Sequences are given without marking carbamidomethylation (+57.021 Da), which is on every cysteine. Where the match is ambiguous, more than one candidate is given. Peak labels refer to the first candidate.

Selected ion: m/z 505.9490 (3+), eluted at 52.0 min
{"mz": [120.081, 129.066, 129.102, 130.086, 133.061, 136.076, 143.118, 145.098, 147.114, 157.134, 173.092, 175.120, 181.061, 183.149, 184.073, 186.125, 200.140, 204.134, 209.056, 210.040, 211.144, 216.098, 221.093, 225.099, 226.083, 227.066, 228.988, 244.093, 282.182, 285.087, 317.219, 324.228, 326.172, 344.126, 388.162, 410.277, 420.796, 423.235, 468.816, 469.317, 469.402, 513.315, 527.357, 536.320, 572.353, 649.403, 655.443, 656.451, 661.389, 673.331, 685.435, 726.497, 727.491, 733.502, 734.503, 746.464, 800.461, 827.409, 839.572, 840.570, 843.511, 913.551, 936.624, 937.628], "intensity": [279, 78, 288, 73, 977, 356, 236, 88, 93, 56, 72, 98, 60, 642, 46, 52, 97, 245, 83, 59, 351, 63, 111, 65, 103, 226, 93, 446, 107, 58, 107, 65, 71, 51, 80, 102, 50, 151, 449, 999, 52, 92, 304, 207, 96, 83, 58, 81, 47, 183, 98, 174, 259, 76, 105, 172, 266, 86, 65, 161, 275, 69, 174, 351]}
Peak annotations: y1 +R = 175.12, y3 +FT = 423.24, y4 +L = 536.32, y5 +L = 649.40, y6 +P = 746.46, y7 +P = 843.51, b2 +AT = 173.09, b6 = 673.33, a2 = 145.10, Imm-F = 120.08, Imm-Y = 136.08
Call: ATYSHLPPLLFTR
Est. probability: 0.99
Calculated mass: 1514.8245 Da | Share of listed intensity explained: 17% | Bonds covered: 7 of 12 | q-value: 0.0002 | Neutral mass: 1514.825 Da | Order not shown by the fragments: A1-T2, Y3-L6, F11-T12
Likely also present: DQYGIPLAKPIIGK (3+, m/z 504.96): y1 = 147.11, y2 = 204.13, b2 = 244.09, y3 = 317.22, y5 = 527.36, y8 = 839.57, y9 = 936.62

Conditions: Sample details: organism: Metallosphaera javensis; material: whole cells; treatment: none (host monoculture). Protease for the digest: trypsin. Spectra from Orbitrap Exploris 480, fragmentation method HCD.